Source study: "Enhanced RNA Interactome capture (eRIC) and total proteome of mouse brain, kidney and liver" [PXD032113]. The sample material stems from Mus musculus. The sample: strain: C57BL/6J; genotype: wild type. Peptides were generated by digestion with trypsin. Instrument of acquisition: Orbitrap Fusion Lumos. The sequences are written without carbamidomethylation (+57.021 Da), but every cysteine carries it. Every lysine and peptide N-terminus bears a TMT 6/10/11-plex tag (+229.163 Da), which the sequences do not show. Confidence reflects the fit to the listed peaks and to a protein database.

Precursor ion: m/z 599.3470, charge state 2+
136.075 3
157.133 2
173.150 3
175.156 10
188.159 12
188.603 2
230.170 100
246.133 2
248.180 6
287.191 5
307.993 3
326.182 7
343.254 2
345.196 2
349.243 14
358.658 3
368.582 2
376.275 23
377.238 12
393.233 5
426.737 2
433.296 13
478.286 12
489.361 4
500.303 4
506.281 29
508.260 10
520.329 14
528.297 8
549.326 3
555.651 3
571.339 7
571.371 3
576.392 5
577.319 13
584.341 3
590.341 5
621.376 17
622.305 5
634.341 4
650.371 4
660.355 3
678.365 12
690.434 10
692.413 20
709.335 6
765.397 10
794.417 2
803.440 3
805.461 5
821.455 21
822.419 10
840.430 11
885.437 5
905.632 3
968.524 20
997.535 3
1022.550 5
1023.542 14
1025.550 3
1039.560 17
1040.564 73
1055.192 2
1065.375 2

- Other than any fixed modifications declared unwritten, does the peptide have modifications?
  No modification to report.

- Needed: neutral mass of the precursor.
  Neutral mass = 2 × (m/z − 1.00728) = 1196.679 Da.

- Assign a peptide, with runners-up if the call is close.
  FEATSGK
ID confidence: 0.99

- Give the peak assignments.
  whole tag 230.17
a1 349.24
y1 376.28
b1 377.24
y2 433.30
a2 478.29
b2 506.28
y3 520.33
a3 549.33
b3 577.32
parent-18^2+ 590.34
y4 621.38
a4 650.37
b4-18 660.36
b4 678.37
y5 692.41
b5 765.40
y6-18 803.44
y6 821.46
b6 822.42

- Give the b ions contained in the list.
  b1, b2, b3, b4, b5 and b6.

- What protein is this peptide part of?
  Ubiquitin carboxyl-terminal hydrolase 24 (Usp24, B1AY13), residues 541 to 547.

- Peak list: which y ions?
  y1, y2, y3, y4, y5 and y6.

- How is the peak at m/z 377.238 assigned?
  The ion at m/z 377.238 is b1, corresponding to the first residue (F), charge 1+.